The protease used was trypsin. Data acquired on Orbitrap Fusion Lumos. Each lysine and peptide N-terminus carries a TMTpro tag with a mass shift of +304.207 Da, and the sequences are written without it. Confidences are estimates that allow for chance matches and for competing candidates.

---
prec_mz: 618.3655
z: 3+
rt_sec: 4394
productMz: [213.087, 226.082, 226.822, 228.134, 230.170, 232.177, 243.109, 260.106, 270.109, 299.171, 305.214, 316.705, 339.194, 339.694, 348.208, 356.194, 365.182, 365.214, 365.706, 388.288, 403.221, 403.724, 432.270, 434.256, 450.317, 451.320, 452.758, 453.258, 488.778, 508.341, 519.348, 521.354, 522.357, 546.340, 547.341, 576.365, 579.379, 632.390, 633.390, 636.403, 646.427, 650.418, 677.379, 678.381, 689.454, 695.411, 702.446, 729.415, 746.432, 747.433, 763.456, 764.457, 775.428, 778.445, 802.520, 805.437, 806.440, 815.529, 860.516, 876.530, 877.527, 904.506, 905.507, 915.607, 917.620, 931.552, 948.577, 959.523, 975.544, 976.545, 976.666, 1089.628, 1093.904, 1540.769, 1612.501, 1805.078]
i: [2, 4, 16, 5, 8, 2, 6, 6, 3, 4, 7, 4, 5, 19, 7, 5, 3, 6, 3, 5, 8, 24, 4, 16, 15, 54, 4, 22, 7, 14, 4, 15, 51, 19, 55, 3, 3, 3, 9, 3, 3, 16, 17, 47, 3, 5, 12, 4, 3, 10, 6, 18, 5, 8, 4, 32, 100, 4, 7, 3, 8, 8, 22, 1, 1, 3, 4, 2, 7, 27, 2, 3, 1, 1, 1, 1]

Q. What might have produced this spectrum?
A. EIMQVALNQAK
Posterior probability: 99%

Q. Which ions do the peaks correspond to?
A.
- 806.440: b4
- 547.341: b2
- 451.320: y1
- 522.357: y2
- 678.381: b3
- 976.545: b6
- 905.507: b5
- 764.457: y4
- 650.418: y3
- 434.256: b1
- 747.433: y4-NH3
- 633.390: y3-NH3
- 778.445: a4
- 305.214: cleaved tag
- 860.516: y5-NH3
- 260.106: int MQ
- 243.109: int NQ
- 228.134: int QV
- 356.194: int LNQ
- 299.171: int QVA
- 519.348: a2
- 948.577: y6
- 931.552: y6-NH3
- 1089.628: b7
- 959.523: b6-NH3